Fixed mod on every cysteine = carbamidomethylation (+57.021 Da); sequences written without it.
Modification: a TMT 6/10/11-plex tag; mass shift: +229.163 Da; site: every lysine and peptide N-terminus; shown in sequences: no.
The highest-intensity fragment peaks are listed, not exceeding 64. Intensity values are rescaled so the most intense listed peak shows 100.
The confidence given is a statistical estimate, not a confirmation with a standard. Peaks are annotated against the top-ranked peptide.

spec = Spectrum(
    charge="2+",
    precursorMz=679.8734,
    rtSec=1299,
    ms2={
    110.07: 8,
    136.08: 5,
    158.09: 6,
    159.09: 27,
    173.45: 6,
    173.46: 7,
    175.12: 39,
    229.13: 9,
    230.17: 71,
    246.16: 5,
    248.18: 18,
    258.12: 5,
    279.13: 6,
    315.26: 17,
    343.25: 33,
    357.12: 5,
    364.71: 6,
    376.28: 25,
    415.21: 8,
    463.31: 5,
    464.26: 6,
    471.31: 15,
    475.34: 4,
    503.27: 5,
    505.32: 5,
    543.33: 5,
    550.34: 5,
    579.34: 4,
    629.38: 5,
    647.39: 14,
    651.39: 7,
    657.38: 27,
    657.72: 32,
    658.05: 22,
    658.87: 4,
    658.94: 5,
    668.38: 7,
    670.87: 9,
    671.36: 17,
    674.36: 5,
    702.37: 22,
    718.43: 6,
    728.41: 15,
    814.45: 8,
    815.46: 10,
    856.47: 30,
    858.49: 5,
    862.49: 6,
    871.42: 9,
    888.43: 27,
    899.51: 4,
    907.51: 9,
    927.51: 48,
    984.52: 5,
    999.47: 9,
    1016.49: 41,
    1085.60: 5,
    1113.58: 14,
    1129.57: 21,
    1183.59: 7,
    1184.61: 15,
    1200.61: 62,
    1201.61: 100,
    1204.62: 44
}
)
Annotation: [(175.12, "y1"), (246.16, "y2"), (503.27, "y4"), (702.37, "y6"), (888.43, "y8"), (1016.49, "y9"), (343.25, "b1"), (471.31, "b2"), (657.38, "b4"), (728.41, "b5"), (856.47, "b6"), (927.51, "b7"), (1113.58, "b8"), (158.09, "y1-NH3"), (229.13, "y2-NH3"), (415.21, "y3-NH3"), (999.47, "y9-NH3"), (315.26, "a1"), (629.38, "a4"), (899.51, "a7"), (1085.60, "a8"), (670.87, "precursor-H2O++"), (671.36, "precursor-NH3++"), (258.12, "int(AW)"), (159.09, "W immonium"), (230.17, "cleaved tag")]
Best match: LQGEAQAWAR
Match confidence: confident, 99%
Modifications: only the fixed ones; Formula: C57[13C]4H96N17[15N]O17; Calculated monoisotopic mass: 1357.7305 Da; Matched intensity: 49%; Protein match: Protein Shroom1 (SHROOM1, Q2M3G4); Position in protein: 672-681; Precursor neutral mass: 1357.732 Da

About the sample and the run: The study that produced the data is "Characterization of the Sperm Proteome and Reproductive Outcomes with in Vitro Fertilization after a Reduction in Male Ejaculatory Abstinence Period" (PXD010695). Sample species: Homo sapiens. Sample details: material: sperm from semen; clinical group: normal. Digestion was done with trypsin. These are HCD spectra acquired on Orbitrap Fusion.